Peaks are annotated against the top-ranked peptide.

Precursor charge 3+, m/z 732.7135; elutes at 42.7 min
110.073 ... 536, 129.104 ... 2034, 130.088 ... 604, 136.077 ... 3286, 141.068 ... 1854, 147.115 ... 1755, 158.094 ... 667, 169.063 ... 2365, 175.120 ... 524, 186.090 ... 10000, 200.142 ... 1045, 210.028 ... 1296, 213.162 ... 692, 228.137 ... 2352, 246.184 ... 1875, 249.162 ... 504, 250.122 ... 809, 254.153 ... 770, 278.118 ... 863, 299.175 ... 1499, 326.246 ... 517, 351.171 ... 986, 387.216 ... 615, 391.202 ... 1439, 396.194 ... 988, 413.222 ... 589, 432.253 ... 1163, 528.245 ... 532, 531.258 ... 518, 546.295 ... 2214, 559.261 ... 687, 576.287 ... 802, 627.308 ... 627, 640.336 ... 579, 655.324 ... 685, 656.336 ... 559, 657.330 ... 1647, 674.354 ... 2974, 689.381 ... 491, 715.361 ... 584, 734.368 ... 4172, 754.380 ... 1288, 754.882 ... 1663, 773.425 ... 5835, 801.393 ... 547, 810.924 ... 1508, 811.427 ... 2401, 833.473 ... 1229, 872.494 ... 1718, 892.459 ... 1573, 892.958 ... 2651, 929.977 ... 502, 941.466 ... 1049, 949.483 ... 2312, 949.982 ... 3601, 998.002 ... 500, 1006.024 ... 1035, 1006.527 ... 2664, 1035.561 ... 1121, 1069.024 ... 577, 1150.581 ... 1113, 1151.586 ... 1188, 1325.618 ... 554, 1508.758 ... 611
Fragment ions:
  147.115 y1
  246.184 y2
  432.253 y4
  546.295 y5
  674.354 y6
  773.425 y7
  387.216 y7++
  872.494 y8
  1035.561 y9
  1150.581 y10
  754.380 y13++
  810.924 y14++
  892.459 y15++
  949.483 y16++
  1006.024 y17++
  186.090 b2
  299.175 b3
  413.222 b4
  576.287 b5
  129.104 y1-H2O
  130.088 y1-NH3
  657.330 y6-NH3
  169.063 b2-NH3
  396.194 b4-NH3
  559.261 b5-NH3
  158.094 a2
  200.142 int(NL-CO)
  228.137 int(NL)
  250.122 int(NY-CO)
  278.118 int(NY)
  391.202 int(LNY)
  136.077 imm. Y
  754.882 y13++ 13C
  811.427 y14++ 13C
  892.958 y15++ 13C
  949.982 y16++ 13C
  1151.586 y10 13C
Call: ANLNYINDKDYVVQNGEVK
Probability correct: 0.99
Close rivals: none in contention
Elemental formula: C96H150N26O33
Precursor mass error: +14.9 ppm
Bond coverage: 14 of 18
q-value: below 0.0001
Neutral mass: 2195.119 Da

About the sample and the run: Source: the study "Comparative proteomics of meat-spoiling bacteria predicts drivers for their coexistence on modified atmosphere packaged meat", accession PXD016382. Conditions of this sample: material: bacterial cells; medium: meat simulation medium; time: exponential growth phase. The protein sample was treated with trypsin for digestion. The instrument was Q Exactive HF-X, and the fragmentation method was HCD.